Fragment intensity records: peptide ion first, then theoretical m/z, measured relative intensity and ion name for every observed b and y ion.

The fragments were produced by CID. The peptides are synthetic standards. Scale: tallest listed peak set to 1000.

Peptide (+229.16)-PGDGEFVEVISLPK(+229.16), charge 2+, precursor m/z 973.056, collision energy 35
376.276	200 = y1
384.244	20 = b2
473.328	1000 = y2
499.271	380 = b3
507.823	10 = y7(2+)
556.293	40 = b4
557.358	10 = y8(2+)
586.413	50 = y3
630.892	10 = y9(2+)
673.445	160 = y4
685.335	100 = b5
695.413	10 = y10(2+)
781.437	20 = y12(2+)
786.529	100 = y5
832.404	80 = b6
885.597	110 = y6
931.472	120 = b7
1014.640	70 = y7
1060.515	160 = b8
1113.708	40 = y8
1159.583	150 = b9
1260.776	50 = y9
1272.667	130 = b10
1359.699	90 = b11
1446.841	180 = y11
1472.783	80 = b12
1569.836	40 = b13

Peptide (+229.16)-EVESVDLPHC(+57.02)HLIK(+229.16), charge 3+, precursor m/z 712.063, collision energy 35
359.213	30 = b1
370.255	10 = y4(2+)
376.276	160 = y1
450.270	60 = y5(2+)
458.281	20 = b2
489.360	240 = y2
518.800	340 = y6(2+)
567.326	240 = y7(2+)
587.324	50 = b3
602.444	160 = y3
618.327	130 = b9(2+)
623.868	960 = y8(2+)
674.356	40 = b4
698.342	60 = b10(2+)
730.916	10 = y10(2+)
739.503	250 = y4
766.872	120 = b11(2+)
773.424	30 = b5
774.432	60 = y11(2+)
823.414	190 = b12(2+)
838.953	20 = y12(2+)
879.956	120 = b13(2+)
888.451	1000 = b6
899.533	130 = y5
1001.535	240 = b7
1036.592	50 = y6
1133.645	40 = y7
1235.647	20 = b9

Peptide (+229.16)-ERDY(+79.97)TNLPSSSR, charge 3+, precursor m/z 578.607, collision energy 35
175.119	30 = y1
258.161	50 = b2(2+)
262.151	10 = y2
267.138	90 = y5(2+)
315.674	210 = b3(2+)
323.680	10 = y6(2+)
349.183	40 = y3
359.213	40 = b1
436.215	90 = y4
437.189	70 = b4(2+)
487.713	70 = b5(2+)
515.314	100 = b2
533.268	940 = y5
544.734	1000 = b6(2+)
601.276	510 = b7(2+)
610.253	10 = y10(2+)
630.341	30 = b3
646.352	90 = y6
649.803	40 = b8(2+)
688.304	50 = y11(2+)
693.319	30 = b9(2+)
760.395	60 = y7
780.351	60 = b11(2+)
861.442	30 = y8
974.418	10 = b5
1088.461	50 = b6
1104.472	40 = y9
1201.545	40 = b7

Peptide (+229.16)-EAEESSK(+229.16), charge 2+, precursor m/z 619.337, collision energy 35
340.195	30 = y4(2+)
359.213	670 = b1
376.276	480 = y1
404.716	20 = y5(2+)
430.250	380 = b2
463.308	260 = y2
550.340	940 = y3
559.292	840 = b3
679.382	750 = y4
688.335	920 = b4
775.367	210 = b5
808.425	470 = y5
862.399	130 = b6
879.462	1000 = y6

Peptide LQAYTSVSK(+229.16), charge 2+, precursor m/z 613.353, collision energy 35
242.150	120 = b2
313.187	140 = b3
325.208	10 = y4(2+)
375.732	40 = y5(2+)
376.276	640 = y1
457.263	30 = y6(2+)
463.308	1000 = y2
476.250	190 = b4
492.782	110 = y7(2+)
556.811	90 = y8(2+)
562.376	240 = y3
577.298	180 = b5
649.408	360 = y4
664.330	110 = b6
750.456	350 = y5
763.398	380 = b7
850.430	260 = b8
913.519	170 = y6
984.556	300 = y7

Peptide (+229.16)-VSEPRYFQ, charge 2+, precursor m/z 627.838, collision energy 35
294.145	30 = y2
329.239	100 = b1
399.737	150 = b5(2+)
416.271	90 = b2
481.269	60 = b6(2+)
545.313	880 = b3
554.803	220 = b7(2+)
613.309	20 = y4
710.362	1000 = y5
798.467	10 = b5
839.405	20 = y6
926.437	150 = y7

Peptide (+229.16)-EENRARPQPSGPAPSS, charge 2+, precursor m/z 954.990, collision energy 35
290.135	45 = y3
359.213	119 = b1
458.225	30 = y5
488.255	179 = b2
515.246	60 = y6
576.294	30 = y12(2+)
602.278	90 = y7
605.828	45 = b8(2+)
654.354	60 = b9(2+)
697.871	149 = b10(2+)
699.331	478 = y8
711.366	1000 = y14(2+)
726.381	149 = b11(2+)
758.399	269 = b4
774.908	30 = b12(2+)
775.887	940 = y15(2+)
810.426	328 = b13(2+)
827.389	60 = y9
829.437	119 = b5
858.953	313 = b14(2+)
902.469	537 = b15(2+)
924.442	896 = y10
985.538	209 = b6
1080.543	134 = y11
1082.590	15 = b7
1151.580	343 = y12
1210.649	75 = b8
1307.682	30 = y13
1421.724	104 = y14
1550.767	30 = y15

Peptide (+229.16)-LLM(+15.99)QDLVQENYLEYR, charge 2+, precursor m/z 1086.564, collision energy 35
456.338	250 = b2
743.372	125 = y5
846.459	500 = b5
857.415	500 = y6
858.898	250 = y13(2+)
915.441	250 = y14(2+)
959.543	500 = b6
986.458	375 = y7
1058.612	1000 = b7
1114.516	375 = y8
1213.585	125 = y9
1326.669	625 = y10
1834.946	125 = b13

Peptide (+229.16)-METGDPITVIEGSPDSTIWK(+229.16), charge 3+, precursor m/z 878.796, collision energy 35
361.211	10 = b1
376.276	390 = y1
490.253	70 = b2
562.355	1000 = y2
581.819	80 = y8(2+)
591.301	40 = b3
610.330	100 = y9(2+)
648.322	30 = b4
674.851	60 = y10(2+)
675.439	260 = y3
731.393	120 = y11(2+)
763.349	220 = b5
776.487	130 = y4
780.927	100 = y12(2+)
831.451	70 = y13(2+)
860.402	930 = b6
863.519	260 = y5
887.993	30 = y14(2+)
936.519	40 = y15(2+)
973.486	220 = b7
978.546	40 = y6
994.033	20 = y16(2+)
1022.544	40 = y17(2+)
1073.068	50 = y18(2+)
1074.534	120 = b8
1075.599	880 = y7
1162.631	110 = y8
1173.602	400 = b9
1219.652	170 = y9
1286.686	210 = b10
1348.695	70 = y10
1415.729	160 = b11
1461.779	20 = y11
1472.750	50 = b12
1559.782	170 = b13
1560.847	110 = y12

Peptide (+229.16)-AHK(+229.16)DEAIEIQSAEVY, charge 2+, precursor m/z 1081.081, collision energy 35
612.361	60 = b7(2+)
676.882	160 = b8(2+)
696.320	20 = y6
733.424	110 = b9(2+)
795.524	20 = b3
797.454	230 = b10(2+)
840.970	100 = b11(2+)
862.451	20 = y13(2+)
876.488	120 = b12(2+)
910.551	180 = b4
941.010	1000 = b13(2+)
990.544	640 = b14(2+)
1039.594	40 = b5
1110.631	30 = b6
1223.715	80 = b7
1352.757	80 = b8
1465.842	60 = b9
1593.900	10 = b10

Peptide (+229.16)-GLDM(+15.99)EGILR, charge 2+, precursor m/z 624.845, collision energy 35
175.119	10 = y1
229.658	10 = y4(2+)
287.192	30 = b1
288.203	50 = y2
400.276	40 = b2
401.287	10 = y3
425.210	10 = y7(2+)
458.309	390 = y4
515.303	1000 = b3
587.351	30 = y5
662.338	20 = b4
734.387	510 = y6
791.381	230 = b5
848.402	80 = b6
849.413	70 = y7
961.486	160 = b7
962.498	80 = y8
1074.570	150 = b8

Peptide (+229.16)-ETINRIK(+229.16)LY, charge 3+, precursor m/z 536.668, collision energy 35
182.081	67 = y1
295.165	100 = y2
359.213	200 = b1
422.248	533 = b5(2+)
460.260	300 = b2
461.308	233 = y5(2+)
478.790	67 = b6(2+)
518.329	100 = y6(2+)
573.345	367 = b3
574.871	200 = y7(2+)
625.395	1000 = y8(2+)
652.423	500 = y3
687.387	167 = b4
765.507	367 = y4
956.573	33 = b6

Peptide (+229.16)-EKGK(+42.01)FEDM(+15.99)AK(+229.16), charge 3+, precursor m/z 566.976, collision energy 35
188.642	20 = y1(2+)
224.160	10 = y2(2+)
297.678	70 = y3(2+)
355.191	150 = y4(2+)
357.721	110 = b4(2+)
359.213	20 = b1
376.276	1000 = y1
419.713	110 = y5(2+)
431.255	180 = b5(2+)
447.313	610 = y2
487.308	320 = b2
493.247	310 = y6(2+)
495.777	220 = b6(2+)
544.329	640 = b3
553.290	270 = b7(2+)
594.348	380 = y3
606.810	60 = y8(2+)
626.808	210 = b8(2+)
662.326	270 = b9(2+)
670.858	30 = y9(2+)
709.375	370 = y4
714.435	260 = b4
838.418	180 = y5
861.503	100 = b5
985.486	90 = y6
990.546	60 = b6
1105.573	20 = b7

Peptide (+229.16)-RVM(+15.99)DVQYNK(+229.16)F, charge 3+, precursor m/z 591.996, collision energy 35
374.205	1000 = b4(2+)
487.768	400 = b6(2+)
523.344	400 = y2
569.300	400 = b7(2+)
637.387	400 = y3
800.450	600 = y4
1027.577	600 = y6